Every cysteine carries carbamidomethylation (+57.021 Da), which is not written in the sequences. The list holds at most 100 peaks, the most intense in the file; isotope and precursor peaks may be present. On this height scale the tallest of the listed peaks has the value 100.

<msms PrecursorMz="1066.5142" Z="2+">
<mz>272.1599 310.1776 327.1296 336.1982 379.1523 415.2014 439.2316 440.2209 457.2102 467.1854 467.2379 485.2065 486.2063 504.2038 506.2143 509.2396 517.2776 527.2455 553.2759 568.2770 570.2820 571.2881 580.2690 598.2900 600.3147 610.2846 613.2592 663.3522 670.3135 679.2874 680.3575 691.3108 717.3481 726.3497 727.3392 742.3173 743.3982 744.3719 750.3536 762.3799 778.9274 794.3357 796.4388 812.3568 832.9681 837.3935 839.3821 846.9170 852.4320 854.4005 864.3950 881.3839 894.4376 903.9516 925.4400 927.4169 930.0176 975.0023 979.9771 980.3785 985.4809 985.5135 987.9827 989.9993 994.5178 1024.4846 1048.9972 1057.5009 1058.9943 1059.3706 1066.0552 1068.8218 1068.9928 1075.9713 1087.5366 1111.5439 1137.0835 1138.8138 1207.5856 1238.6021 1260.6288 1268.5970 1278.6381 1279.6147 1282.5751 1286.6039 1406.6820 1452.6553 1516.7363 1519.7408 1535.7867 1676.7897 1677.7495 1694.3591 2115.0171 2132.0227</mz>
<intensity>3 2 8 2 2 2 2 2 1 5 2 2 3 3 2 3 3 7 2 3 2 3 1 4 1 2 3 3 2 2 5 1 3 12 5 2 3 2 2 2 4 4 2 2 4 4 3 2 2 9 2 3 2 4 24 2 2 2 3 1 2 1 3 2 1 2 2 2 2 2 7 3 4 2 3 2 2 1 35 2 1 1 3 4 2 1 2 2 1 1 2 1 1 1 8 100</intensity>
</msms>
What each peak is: 310.1776 y2; 680.3575 y5; 1207.5856 y10; 1278.6381 y11; 1406.6820 y12; 846.9170 y15^2; 327.1296 b2; 440.2209 b3; 527.2455 b4; 598.2900 b5; 726.3497 b6; 854.4005 b7; 925.4400 b8; 1452.6553 b13; 1260.6288 y11-H2O; 1516.7363 y13-H2O; 894.4376 y16-H2O^2; 509.2396 b4-H2O; 580.2690 b5-H2O; 837.3935 b7-NH3; 1676.7897 b15-H2O; 1677.7495 b15-NH3; 1057.5009 precursor-H2O^2; 2132.0227 precursor; 272.1599 internal ISA
Suggested sequence: YYISAQQAPSEVDLEQYK [0.99]
Calculated mass: 2131.0110 Da; Matched intensity: 57%; Cleavages seen: 9 of 17; Source protein: Sec1 family domain-containing protein 1 (Scfd1, Q8BRF7); Species: Mus musculus; Residues whose order the peaks leave open: P9-D13, L14-Q16, Y17-K18

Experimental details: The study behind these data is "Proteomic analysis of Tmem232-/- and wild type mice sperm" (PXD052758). Organism(s): Mus musculus. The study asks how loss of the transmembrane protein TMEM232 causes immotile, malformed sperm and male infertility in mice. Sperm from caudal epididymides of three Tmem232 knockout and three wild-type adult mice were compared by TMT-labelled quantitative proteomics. Conditions of this sample: material: sperm from caudal epididymis; time: 8 weeks old; multiplexed genotypes: Tmem232 knockout and wild type. Proteins were digested with trypsin. Acquisition was done on timsTOF Pro. Multiply charged fragments may be listed at their singly charged m/z, since the data were charge-deconvoluted.